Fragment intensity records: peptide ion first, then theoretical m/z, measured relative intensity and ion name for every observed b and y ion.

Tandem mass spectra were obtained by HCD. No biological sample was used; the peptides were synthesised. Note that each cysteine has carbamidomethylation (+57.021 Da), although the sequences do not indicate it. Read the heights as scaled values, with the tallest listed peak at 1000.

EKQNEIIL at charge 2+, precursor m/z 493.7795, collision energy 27
[132.102,660] y1;
[245.186,610] y2;
[258.145,40] b2;
[315.148,110] b5²⁺;
[371.690,130] b6²⁺;
[386.203,20] b3;
[428.232,40] b7²⁺;
[500.246,40] b4;
[629.289,510] b5;
[742.373,1000] b6;
[855.457,320] b7

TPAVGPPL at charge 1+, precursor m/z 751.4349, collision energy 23
[199.108,20] b2;
[229.155,50] y2;
[270.145,90] b3;
[326.207,1000] y3;
[369.213,300] b4;
[383.229,550] y4;
[426.235,180] b5;
[482.297,190] y5;
[523.287,130] b6;
[553.334,80] y6;
[620.340,30] b7;
[650.387,60] y7

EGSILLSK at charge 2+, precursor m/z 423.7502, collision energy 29
[147.113,240] y1;
[187.071,30] b2;
[234.145,1000] y2;
[274.103,20] b3;
[287.202,20] y5²⁺;
[347.229,760] y3;
[460.313,980] y4;
[573.397,130] y5;
[660.429,110] y6;
[717.451,80] y7

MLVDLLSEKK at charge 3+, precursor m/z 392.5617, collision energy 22
[138.108,10] y2²⁺;
[147.113,40] y1;
[245.132,170] b2;
[246.145,40] y4²⁺;
[275.208,90] y2;
[302.687,30] y5²⁺;
[344.200,10] b3;
[359.229,100] y6²⁺;
[404.250,30] y3;
[416.742,130] y7²⁺;
[459.227,70] b4;
[466.277,1000] y8²⁺;
[491.282,360] y4;
[522.819,840] y9²⁺;
[572.311,70] b5;
[604.366,120] y5;
[717.451,100] y6;
[832.477,220] y7;
[931.546,20] y8

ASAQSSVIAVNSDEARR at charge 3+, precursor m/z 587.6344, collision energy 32
[159.076,120] b2;
[175.119,50] y1;
[266.154,10] y4²⁺;
[358.172,20] b4;
[402.257,20] y3;
[424.204,20] y7²⁺;
[473.739,50] y8²⁺;
[509.257,140] y9²⁺;
[531.300,60] y4;
[565.799,260] y10²⁺;
[615.333,150] y11²⁺;
[658.849,370] y12²⁺;
[702.365,1000] y13²⁺;
[766.395,320] y14²⁺;
[793.892,20] b16²⁺;
[801.913,300] y15²⁺;
[845.429,80] y16²⁺;
[847.402,20] y7;
[1017.507,20] y9

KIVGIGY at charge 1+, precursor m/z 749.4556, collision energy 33
[182.081,80] y1;
[239.103,320] y2;
[242.186,140] b2;
[341.255,640] b3;
[352.187,210] y3;
[398.276,290] b4;
[409.208,100] y4;
[508.277,430] y5;
[511.360,1000] b5;
[568.382,190] b6;
[621.361,60] y6

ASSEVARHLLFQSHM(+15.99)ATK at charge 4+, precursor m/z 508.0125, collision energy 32
[147.113,450] y1;
[159.076,620] b2;
[248.160,150] y2;
[302.150,40] y5²⁺;
[319.198,110] y3;
[345.666,50] y6²⁺;
[409.695,60] y7²⁺;
[419.712,90] b8²⁺;
[443.564,30] y11³⁺;
[466.233,170] y4;
[476.254,160] b9²⁺;
[483.229,200] y8²⁺;
[495.598,40] y12³⁺;
[519.277,150] y13³⁺;
[532.796,100] b10²⁺;
[539.771,190] y9²⁺;
[552.300,320] y14³⁺;
[570.951,50] b15³⁺;
[595.314,350] y15³⁺;
[596.313,170] y10²⁺;
[606.330,80] b11²⁺;
[624.325,1000] y16³⁺;
[653.335,840] y17³⁺;
[664.843,50] y11²⁺;
[670.359,80] b12²⁺;
[690.324,400] y6;
[701.358,70] b7;
[713.875,50] b13²⁺;
[742.893,40] y12²⁺;
[778.412,140] y13²⁺;
[782.405,80] b14²⁺;
[818.383,220] y7;
[827.946,170] y14²⁺;
[838.417,90] b8;
[855.923,30] b15²⁺;
[892.467,70] y15²⁺;
[965.451,320] y8;
[1078.535,90] y9

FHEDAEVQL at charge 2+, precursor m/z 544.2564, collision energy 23
[132.102,140] y1;
[260.160,260] y2;
[285.135,30] b2;
[359.229,40] y3;
[365.146,80] b6²⁺;
[414.177,20] b3;
[414.680,330] b7²⁺;
[478.709,180] b8²⁺;
[529.204,20] b4;
[600.241,70] b5;
[729.284,1000] b6;
[828.352,850] b7;
[956.411,310] b8

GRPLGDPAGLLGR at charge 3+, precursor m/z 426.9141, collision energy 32
[175.119,80] y1;
[214.130,70] b2;
[232.140,120] y2;
[298.661,50] b6²⁺;
[342.214,130] y7²⁺;
[345.224,270] y3;
[347.188,200] b7²⁺;
[382.706,50] b8²⁺;
[411.217,30] b9²⁺;
[424.267,30] b4;
[458.309,100] y4;
[481.288,90] b5;
[515.330,950] y5;
[586.367,320] y6;
[596.315,1000] b6;
[683.420,80] y7;
[693.368,30] b7;
[764.405,20] b8;
[821.426,110] b9;
[934.510,20] b10